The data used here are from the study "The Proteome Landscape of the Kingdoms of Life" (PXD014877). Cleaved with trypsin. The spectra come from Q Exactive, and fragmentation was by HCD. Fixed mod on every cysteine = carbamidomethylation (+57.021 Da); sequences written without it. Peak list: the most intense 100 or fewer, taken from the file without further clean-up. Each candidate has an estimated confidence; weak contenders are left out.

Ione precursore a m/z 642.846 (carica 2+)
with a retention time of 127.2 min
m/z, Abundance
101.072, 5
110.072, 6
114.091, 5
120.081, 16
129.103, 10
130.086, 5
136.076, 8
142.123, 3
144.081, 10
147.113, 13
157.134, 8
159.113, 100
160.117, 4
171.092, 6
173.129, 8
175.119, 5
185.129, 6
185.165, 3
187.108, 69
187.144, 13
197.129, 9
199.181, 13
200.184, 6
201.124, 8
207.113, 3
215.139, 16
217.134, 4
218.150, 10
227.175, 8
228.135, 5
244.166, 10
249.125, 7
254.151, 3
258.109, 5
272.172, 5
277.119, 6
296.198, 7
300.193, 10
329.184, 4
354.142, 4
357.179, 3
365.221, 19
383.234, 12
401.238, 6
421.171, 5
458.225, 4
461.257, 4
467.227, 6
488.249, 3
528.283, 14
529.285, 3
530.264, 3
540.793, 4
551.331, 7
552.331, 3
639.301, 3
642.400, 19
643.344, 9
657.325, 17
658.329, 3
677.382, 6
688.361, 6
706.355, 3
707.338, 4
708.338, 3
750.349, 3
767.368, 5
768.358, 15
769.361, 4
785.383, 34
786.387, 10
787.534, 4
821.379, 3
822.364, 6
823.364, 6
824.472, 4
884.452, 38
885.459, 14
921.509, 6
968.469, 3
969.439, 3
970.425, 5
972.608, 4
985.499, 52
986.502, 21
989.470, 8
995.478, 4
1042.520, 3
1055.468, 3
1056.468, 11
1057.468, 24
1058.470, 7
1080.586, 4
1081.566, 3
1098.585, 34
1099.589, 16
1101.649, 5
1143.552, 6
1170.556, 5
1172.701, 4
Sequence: SVLTVQEYFAK
Conf.: confident
Other candidates: none in contention
Theoretical neutral mass: 1283.6762 Da
Matched intensity: 65%
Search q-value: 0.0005
Protein match: PIN2 (TERF1) interacting telomerase inhibitor 1 (PINX1, A0A8V0YA09)
Position in protein: 184-194
Observed mass: 1283.677 Da
Order not shown by the fragments: S1-V2
Peak annotations: 159.113 is a2 | 187.108 is b2 | 985.499 is y8 | 884.452 is y7 | 785.383 is y6 | 1098.585 is y9 | 986.502 is y8 iso1 | 365.221 is y3 | 657.325 is y5 | 215.139 is int LT | 120.081 is Imm-F | 1099.589 is y9 iso1 | 768.358 is y6-NH3 | 885.459 is y7 iso1 | 528.283 is y4 | 187.144 is int LT-CO | 147.113 is y1 | 383.234 is b4-H2O | 129.103 is y1-H2O | 786.387 is y6 iso1 | 218.150 is y2 | 300.193 is b3 | 197.129 is int LT-H2O | 136.076 is Imm-Y | 201.124 is y2-NH3 | 401.238 is b4 | 767.368 is y6-H2O | 228.135 is int VQ | 421.171 is int QEY | 130.086 is y1-NH3 | 258.109 is int QE | 101.072 is Imm-Q | 540.793 is y9-H2O²⁺ | 458.225 is int TVQE | 769.361 is y6-NH3 iso1 | 329.184 is int TVQ | 160.117 is a2 iso1 | 658.329 is y5 iso1 | 529.285 is y4 iso1 | 968.469 is y8-NH3 | 357.179 is int VQE | 1081.566 is y9-NH3